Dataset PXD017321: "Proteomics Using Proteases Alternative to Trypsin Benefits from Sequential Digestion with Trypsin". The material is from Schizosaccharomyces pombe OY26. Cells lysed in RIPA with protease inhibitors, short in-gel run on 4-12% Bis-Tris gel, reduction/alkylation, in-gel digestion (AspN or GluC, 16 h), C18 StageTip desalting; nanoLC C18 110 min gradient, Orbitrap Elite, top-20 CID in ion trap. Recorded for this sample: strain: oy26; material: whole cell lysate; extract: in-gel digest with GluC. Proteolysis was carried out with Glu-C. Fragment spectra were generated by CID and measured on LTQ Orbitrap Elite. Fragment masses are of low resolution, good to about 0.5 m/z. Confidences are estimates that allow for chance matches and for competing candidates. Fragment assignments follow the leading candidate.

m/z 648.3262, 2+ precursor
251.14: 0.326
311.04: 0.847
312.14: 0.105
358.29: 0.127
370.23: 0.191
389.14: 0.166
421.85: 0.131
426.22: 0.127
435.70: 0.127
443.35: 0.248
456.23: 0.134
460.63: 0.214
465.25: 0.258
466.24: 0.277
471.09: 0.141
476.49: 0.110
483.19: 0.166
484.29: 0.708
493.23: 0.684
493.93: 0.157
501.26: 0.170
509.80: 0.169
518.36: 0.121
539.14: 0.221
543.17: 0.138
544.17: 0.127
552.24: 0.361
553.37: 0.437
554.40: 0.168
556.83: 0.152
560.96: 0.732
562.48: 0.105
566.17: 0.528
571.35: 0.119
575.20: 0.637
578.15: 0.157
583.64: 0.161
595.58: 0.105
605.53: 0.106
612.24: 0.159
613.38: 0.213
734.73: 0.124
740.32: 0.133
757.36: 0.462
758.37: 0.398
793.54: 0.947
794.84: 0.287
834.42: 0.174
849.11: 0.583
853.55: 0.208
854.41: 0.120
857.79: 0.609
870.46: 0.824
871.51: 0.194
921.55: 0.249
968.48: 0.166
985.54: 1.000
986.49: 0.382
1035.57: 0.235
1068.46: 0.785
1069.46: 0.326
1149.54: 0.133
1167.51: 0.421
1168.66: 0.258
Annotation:
y2 +YE	311.04
y4 +ID	539.14
y9	1068.46
y10 +V	1167.51
b4	443.35
b5 +Q	571.35
b7 +GE	757.36
b8 +I	870.46
b9 +D	985.54
b9++	493.23
y10-H2O	1149.54
b7-NH3	740.32
b9-NH3	968.48
b4-NH3 or y3	426.22
b8 M+1	871.51
b9 M+1	986.49
y9 M+1	1069.46
y10 M+1	1168.66
Matches:
1) KVSKQGEIDYE, 0.99
Modifications: none | Calculated mass: 1294.6405 Da | Precursor error: -2.0 ppm | Explained intensity: 38% | Bond coverage: 7 of 10